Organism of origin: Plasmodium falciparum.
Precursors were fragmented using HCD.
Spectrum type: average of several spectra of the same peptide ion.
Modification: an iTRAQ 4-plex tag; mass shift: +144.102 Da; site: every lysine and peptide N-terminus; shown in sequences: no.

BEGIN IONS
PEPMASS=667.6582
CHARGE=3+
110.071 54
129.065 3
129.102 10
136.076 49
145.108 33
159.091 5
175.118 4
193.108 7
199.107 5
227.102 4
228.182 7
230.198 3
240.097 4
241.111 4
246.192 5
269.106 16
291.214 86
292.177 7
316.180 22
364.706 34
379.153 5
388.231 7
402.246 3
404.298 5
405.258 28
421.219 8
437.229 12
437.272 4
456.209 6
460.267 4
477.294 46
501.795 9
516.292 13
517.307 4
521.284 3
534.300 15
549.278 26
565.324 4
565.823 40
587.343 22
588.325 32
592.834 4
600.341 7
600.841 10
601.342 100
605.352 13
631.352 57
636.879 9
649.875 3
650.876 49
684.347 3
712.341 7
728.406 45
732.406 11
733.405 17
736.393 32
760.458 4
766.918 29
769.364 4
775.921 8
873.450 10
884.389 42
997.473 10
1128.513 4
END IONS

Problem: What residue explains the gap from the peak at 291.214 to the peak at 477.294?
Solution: The match is tryptophan (W): gap 186.080, residue mass 186.079.

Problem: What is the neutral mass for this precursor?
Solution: By the relation M = (m/z − 1.00728) × 3, M is 1999.953 Da.

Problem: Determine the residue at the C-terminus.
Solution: Residue: lysine (K).

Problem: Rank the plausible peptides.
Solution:
1. FEQYGDIMHMQWK 99%

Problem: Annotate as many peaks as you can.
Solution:
mz,ion
110.071,immonium H
136.076,immonium Y
145.108,intact tag
159.091,immonium W
291.214,y1
292.177,b1
421.219,b2
437.229,y5^2
460.267,y2-NH3
477.294,y2
521.284,a3
549.278,b3
587.343,y3-H2O
588.325,y3-NH3
605.352,y3
684.347,a4
712.341,b4
736.393,y4
769.364,b5
873.450,y5
884.389,b6
997.473,b7
1128.513,b8

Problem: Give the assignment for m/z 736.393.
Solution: The peak at m/z 736.393 is y4: the last 4 residues (MQWK), charge 1+.

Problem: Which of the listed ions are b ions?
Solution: b1, b2, b3, b4, b5, b6, b7 and b8.

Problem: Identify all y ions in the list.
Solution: y1, y2, y3, y4 and y5.